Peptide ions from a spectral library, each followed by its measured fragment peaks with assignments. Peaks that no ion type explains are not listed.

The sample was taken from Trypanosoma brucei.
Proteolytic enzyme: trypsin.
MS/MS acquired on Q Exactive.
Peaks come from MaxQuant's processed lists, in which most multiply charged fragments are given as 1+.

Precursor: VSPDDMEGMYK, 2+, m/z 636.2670
102.055,103[imm. E] 129.103,175[y1-H2O] 130.087,75[y1-NH3] 136.076,139[imm. Y] 147.113,193[y1]
157.098,46[internal-SP-CO] 159.113,191[a2] 185.092,101[internal-SP] 187.072,29[internal-EG] 187.108,131[b2]
213.087,135[internal-PD] 310.179,106[y2] 328.114,114[internal-PDD] 498.238,156[y4] 627.285,77[y5]
758.323,124[y6] 873.349,223[y7] 988.376,440[y8] 1085.429,1000[y9]
Confidence: high, 99%

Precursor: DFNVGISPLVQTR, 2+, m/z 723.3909
101.072,18[imm. Q] 120.081,119[imm. F] 175.119,56[y1] 186.124,91[internal-NV-CO] 201.124,18[internal-IS]
214.119,53[internal-NV] 235.108,240[a2] 262.119,48[internal-FN] 263.103,207[b2] 271.139,22[internal-NVG]
276.166,20[y2] 349.154,21[a3] 359.136,27[b3-H2O] 377.146,290[b3] 404.226,71[y3]
448.218,35[a4] 476.214,43[b4] 503.296,25[y4] 505.241,16[a5] 516.211,54[b5-NH3]
533.236,45[b5] 629.293,21[b6-NH3] 646.321,18[b6] 696.407,16[y6-NH3] 713.433,292[y6]
800.464,592[y7] 913.549,151[y8] 970.570,1000[y9] 1069.641,123[y10]
Confidence: high, 99%